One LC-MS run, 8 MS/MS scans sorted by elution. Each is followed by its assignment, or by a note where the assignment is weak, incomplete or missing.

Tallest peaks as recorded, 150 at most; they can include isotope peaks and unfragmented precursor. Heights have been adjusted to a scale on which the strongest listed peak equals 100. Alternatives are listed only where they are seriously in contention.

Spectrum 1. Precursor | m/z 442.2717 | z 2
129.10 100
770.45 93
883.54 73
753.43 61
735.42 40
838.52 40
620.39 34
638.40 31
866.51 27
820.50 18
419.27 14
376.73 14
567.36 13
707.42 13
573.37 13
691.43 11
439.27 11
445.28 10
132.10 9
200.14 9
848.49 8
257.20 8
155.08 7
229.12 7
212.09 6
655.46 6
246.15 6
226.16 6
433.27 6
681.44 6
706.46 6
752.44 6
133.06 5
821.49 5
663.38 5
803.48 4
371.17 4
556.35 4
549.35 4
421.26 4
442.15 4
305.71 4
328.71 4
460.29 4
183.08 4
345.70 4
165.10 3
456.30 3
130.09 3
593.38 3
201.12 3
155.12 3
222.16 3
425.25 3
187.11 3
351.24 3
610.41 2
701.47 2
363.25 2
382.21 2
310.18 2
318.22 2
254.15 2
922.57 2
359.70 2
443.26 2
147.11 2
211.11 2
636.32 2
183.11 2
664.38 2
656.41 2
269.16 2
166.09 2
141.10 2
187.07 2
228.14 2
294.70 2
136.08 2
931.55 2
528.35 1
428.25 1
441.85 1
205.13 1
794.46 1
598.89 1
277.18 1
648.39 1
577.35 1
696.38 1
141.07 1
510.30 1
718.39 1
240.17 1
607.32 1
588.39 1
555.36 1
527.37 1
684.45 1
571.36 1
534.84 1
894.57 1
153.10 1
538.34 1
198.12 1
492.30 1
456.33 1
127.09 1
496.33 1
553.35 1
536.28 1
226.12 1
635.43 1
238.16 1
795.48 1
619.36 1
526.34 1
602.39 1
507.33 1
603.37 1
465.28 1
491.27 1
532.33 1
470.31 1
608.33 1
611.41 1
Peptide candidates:
1. (pyro)-QAKKKANL - 0.95
Theoretical neutral mass: 882.5287 Da
From protein: 26S proteasome regulatory subunit 6A (PSMC3, P17980)
Position in protein: 428-435
Fragment ions:
883.54: prec
735.42: b7-NH3
620.39: b6-H2O
638.40: b6
376.73: b7 2+
567.36: b5
573.37: y5
439.27: b4
445.28: y4
132.10: y1
155.08: a2
229.12: y2-NH3
246.15: y2
433.27: prec-H2O 2+
752.44: b7
556.35: y5-NH3
549.35: b5-H2O
421.26: b4-H2O
183.08: b2
351.24: y6 2+
610.41: a6
701.47: y6
228.14: y2-H2O
428.25: y4-NH3
684.45: y6-NH3
456.33: AKKK internal
611.41: a6 isotope

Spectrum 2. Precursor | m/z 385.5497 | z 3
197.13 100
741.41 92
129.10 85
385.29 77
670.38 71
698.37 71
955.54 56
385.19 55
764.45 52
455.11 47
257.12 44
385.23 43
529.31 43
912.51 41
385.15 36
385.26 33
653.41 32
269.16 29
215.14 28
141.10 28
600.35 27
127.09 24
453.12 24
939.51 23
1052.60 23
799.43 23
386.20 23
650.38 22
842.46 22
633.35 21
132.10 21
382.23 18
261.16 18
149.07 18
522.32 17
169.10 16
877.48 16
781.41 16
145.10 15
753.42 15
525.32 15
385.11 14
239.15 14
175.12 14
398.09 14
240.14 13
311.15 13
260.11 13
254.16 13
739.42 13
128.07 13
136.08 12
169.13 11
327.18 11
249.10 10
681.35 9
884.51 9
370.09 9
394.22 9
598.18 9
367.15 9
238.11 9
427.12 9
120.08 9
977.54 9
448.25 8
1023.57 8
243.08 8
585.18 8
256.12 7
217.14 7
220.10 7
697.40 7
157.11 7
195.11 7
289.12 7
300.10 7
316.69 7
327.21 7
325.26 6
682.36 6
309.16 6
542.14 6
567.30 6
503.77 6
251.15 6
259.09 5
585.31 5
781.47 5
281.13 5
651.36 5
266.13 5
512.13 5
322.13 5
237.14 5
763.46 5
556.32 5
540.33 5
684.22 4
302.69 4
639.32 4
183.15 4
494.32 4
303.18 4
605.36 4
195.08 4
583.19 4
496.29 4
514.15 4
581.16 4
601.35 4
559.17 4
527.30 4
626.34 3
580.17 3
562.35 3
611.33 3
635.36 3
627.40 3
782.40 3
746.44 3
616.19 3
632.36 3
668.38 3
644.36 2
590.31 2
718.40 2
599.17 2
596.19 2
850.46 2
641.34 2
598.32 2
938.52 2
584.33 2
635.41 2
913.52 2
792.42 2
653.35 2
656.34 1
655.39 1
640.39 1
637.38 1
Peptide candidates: no reliable match

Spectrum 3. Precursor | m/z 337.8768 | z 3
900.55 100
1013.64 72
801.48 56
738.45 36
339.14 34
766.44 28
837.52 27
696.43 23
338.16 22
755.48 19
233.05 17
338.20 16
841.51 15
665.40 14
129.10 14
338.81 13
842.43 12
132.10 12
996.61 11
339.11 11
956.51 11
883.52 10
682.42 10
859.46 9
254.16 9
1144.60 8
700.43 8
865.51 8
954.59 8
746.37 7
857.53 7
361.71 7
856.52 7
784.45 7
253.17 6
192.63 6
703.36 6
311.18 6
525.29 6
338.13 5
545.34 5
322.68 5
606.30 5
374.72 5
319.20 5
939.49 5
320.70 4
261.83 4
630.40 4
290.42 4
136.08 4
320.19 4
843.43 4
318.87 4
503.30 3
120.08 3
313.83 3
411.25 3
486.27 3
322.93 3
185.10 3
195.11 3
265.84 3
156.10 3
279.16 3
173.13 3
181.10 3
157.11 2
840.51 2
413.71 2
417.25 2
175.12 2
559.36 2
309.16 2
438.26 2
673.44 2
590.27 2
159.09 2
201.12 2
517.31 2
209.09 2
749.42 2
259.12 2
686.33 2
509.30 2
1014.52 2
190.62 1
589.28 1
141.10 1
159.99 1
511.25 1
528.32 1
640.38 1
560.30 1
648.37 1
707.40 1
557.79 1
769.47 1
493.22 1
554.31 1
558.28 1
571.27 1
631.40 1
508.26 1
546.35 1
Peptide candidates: none found

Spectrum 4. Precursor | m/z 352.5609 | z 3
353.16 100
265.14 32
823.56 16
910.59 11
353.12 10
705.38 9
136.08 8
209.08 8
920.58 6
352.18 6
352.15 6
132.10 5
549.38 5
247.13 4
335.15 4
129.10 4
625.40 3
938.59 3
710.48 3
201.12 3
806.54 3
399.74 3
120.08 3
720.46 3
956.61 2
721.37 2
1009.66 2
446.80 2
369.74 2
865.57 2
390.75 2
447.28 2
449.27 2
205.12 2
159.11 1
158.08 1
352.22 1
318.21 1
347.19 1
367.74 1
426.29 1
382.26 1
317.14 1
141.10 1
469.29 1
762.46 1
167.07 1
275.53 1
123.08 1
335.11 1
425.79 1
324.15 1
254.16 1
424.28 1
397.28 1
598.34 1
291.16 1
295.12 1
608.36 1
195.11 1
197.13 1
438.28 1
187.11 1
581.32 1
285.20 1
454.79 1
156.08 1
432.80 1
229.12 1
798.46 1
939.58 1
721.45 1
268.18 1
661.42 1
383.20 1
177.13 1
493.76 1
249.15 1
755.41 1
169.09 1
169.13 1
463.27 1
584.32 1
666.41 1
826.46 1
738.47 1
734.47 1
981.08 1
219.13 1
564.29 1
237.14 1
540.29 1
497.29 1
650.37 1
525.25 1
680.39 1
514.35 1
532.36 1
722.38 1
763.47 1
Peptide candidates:
1. SPRRKLISV - 0.90
Theoretical neutral mass: 1054.6611 Da
From protein: Interleukin-21 receptor (IL21R, Q9HBE5)
Position in protein: 170-178
Fragment ions:
910.59: a8
920.58: b8-H2O
625.40: b5
938.59: b8
710.48: a6
720.46: b6-H2O
369.74: b6 2+
205.12: y2
426.29: b7 2+
608.36: b5-NH3
187.11: y2-H2O
721.45: b6-NH3
249.15: b4 2+
738.47: b6
497.29: b4

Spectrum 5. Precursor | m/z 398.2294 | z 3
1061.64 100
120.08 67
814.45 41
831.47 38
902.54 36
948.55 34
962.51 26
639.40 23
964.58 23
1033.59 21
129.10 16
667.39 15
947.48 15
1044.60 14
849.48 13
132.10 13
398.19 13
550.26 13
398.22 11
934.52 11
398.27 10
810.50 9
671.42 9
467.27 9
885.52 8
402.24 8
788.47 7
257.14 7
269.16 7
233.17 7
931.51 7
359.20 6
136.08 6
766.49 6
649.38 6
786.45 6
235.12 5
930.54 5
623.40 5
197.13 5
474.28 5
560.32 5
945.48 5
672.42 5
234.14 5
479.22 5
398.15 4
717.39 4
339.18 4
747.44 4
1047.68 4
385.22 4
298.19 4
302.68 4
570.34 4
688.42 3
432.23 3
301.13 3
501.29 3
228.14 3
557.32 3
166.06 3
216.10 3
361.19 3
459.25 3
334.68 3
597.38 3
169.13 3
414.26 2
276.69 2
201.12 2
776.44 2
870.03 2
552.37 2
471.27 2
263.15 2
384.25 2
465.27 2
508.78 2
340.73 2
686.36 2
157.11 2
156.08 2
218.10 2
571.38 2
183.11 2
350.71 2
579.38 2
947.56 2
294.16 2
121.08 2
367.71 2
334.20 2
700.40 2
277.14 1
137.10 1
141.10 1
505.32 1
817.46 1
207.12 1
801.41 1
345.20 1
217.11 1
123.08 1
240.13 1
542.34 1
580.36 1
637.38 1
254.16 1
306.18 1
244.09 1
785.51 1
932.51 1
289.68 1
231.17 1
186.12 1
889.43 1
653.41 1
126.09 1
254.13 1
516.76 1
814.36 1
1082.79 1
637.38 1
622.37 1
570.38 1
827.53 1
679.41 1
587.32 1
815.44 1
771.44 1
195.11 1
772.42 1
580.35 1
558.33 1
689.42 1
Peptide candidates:
1. MPHRGRLNVL - 0.98
Theoretical neutral mass: 1191.6659 Da
Fragment ions:
1061.64: y9
962.51: b8
964.58: y8
1044.60: y9-NH3
132.10: y1
934.52: a8
810.50: y7-NH3
671.42: y6
474.28: y8-NH3 2+
945.48: b8-NH3
414.26: y7 2+
947.56: y8-NH3
231.17: y2
827.53: y7

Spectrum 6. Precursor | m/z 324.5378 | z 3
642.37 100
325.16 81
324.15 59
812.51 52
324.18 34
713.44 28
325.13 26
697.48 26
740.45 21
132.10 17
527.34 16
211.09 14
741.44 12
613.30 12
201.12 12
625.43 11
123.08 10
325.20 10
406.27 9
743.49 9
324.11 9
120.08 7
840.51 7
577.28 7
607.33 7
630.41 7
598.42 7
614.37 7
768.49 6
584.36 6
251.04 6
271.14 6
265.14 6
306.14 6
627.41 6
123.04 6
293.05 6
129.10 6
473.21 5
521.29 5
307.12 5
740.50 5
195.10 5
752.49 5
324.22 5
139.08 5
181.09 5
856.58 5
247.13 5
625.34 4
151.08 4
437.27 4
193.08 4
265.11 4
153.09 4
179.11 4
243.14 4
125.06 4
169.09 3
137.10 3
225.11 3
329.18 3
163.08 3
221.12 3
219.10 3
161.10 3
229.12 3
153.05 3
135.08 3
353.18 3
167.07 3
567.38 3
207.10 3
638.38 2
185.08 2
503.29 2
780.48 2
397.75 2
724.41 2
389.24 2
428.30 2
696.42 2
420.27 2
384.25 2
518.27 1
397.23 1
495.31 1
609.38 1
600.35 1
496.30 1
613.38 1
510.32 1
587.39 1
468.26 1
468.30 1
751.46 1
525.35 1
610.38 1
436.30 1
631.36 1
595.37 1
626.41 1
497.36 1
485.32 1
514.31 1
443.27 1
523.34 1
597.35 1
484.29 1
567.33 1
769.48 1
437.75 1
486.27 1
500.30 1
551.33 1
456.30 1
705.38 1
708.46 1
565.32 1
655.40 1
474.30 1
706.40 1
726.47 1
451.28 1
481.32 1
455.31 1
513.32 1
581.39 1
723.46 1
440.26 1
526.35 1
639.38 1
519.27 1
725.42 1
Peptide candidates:
1. DLRTRVVL - 0.85
Theoretical neutral mass: 970.5924 Da
From protein: Beta-glucuronidase (GUSB, P08236)
Position in protein: 114-121
Fragment ions:
642.37: b5
812.51: a7
713.44: a6
132.10: y1
527.34: LRTR internal
741.44: b6
201.12: a2
743.49: y6
840.51: b7
614.37: a5
856.58: y7
625.34: b5-NH3
229.12: b2
724.41: b6-NH3
587.39: y5
468.26: b4-H2O
486.27: b4
456.30: TRVV internal
726.47: y6-NH3
725.42: b6-NH3 isotope

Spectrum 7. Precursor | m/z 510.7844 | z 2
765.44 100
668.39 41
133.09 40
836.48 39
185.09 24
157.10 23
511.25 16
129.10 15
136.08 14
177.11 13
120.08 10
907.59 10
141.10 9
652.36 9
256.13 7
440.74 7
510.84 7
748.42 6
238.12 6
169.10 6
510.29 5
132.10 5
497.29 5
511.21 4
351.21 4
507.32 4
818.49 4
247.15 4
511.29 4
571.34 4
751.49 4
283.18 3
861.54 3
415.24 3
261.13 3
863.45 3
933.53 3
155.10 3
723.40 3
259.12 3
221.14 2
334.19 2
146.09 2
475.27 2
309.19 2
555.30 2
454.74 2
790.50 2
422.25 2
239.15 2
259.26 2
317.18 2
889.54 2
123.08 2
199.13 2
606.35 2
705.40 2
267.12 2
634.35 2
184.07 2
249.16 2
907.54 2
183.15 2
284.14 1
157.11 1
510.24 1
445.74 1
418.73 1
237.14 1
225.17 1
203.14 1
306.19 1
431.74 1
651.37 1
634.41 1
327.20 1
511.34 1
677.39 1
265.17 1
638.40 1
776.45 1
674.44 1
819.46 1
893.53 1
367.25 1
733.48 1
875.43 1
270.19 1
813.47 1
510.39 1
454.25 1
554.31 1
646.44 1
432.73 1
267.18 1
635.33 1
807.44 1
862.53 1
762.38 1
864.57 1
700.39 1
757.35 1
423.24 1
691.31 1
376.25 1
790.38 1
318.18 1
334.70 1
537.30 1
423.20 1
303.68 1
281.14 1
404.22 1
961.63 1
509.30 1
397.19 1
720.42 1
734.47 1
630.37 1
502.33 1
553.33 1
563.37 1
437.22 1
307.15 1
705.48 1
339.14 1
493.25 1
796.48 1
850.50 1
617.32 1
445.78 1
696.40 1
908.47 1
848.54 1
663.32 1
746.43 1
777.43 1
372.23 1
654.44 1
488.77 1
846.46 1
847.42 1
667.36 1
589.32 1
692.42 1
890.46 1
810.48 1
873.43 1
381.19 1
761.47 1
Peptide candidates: unknown

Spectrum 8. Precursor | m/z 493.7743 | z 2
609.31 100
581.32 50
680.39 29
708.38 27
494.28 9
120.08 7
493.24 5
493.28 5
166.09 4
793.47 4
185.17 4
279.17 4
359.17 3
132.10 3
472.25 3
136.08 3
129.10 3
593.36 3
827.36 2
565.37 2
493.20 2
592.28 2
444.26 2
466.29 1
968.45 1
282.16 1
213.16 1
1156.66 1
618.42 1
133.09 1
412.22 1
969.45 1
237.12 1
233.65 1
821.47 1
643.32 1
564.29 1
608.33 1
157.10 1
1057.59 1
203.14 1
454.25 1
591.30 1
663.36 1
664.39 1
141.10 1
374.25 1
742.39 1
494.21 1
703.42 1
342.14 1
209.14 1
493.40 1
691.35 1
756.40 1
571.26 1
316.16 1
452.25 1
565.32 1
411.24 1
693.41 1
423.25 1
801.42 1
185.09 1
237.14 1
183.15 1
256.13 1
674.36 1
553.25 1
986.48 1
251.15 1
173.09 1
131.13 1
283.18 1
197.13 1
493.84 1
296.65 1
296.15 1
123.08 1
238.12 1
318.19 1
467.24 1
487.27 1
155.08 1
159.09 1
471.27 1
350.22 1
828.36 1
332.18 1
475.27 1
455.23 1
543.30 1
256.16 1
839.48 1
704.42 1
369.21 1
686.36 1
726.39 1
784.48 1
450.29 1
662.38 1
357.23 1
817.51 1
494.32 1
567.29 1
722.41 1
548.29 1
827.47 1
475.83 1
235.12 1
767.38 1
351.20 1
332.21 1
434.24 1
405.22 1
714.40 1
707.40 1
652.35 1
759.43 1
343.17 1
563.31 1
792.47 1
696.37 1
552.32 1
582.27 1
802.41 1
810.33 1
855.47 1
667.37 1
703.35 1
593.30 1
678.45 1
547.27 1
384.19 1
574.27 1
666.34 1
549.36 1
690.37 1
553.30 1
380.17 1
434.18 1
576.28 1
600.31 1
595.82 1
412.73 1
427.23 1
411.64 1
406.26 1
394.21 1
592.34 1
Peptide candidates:
1. DSRLHVIF - 0.90
Theoretical neutral mass: 985.5345 Da
From protein: Endoplasmic reticulum transmembrane helix translocase (ATP13A1, Q9HD20)
Position in protein: 378-385
Fragment ions:
609.31: b5
581.32: a5
680.39: a6
708.38: b6
494.28: SRLH internal
120.08: imm F
166.09: y1
793.47: a7
185.17: VI-CO internal
279.17: y2
359.17: b3
472.25: b4
592.28: b5-NH3
444.26: a4
213.16: VI internal
821.47: b7
454.25: b4-H2O
591.30: b5-H2O
342.14: b3-NH3
691.35: b6-NH3
411.24: b7 2+
251.15: LH internal
296.65: b5-NH3 2+
296.15: b5-H2O 2+
350.22: LHV internal
455.23: b4-NH3
784.48: y6
357.23: SRL internal
690.37: b6-H2O

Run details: The sample was prepared from Homo sapiens. Proteogenomic study of the MHC class I immunopeptidome of primary non-small cell lung cancer tumors, using sample-specific RNA-seq databases to identify MHC I-associated peptides and classify them as mutated or unmutated tumor antigens. All runs are tumor samples from individual patients, some injected twice, with no treatment or control groups. Recorded for this sample: material: lung tumor tissue; clinical group: non-small cell lung carcinoma; extract: MHC class I immunoprecipitation (W6/32), eluted peptides. Undigested sample; no protease applied. Measured on orbitrap.